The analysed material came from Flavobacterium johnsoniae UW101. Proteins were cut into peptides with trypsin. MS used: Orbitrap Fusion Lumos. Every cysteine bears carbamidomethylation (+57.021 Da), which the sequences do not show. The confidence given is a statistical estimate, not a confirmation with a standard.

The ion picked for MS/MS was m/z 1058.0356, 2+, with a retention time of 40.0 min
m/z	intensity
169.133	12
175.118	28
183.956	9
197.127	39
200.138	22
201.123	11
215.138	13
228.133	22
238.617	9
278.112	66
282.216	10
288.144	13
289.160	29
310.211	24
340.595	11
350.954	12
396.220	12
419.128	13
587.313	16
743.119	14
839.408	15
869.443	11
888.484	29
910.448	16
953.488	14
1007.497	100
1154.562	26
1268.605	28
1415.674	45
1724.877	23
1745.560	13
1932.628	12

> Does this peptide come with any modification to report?
No modifications to list.

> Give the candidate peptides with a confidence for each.
YNIPVIFNFPAGHIQDNR
Estimated confidence: almost certain, 99%
Could also be: none close

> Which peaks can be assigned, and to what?
1007.497 is y9; 278.112 is b2; 1415.674 is y12; 197.127 is internal-PV; 289.160 is y2; 1268.605 is y11; 175.118 is y1; 1154.562 is y10; 310.211 is internal-IPV; 1724.877 is y15; 228.133 is internal-NI; 200.138 is internal-NI-CO; 910.448 is y8; 587.313 is b5; 839.408 is y7; 169.133 is internal-PV-CO

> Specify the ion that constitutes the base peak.
m/z 1007.497 is assigned as y9, that is, the last 9 residues (PAGHIQDNR), charge 1+.

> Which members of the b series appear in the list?
b2 and b5.

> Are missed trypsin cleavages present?
The peptide contains none.

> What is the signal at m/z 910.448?
Assignment for m/z 910.448: y8, i.e. the last 8 residues (AGHIQDNR), charge 1+.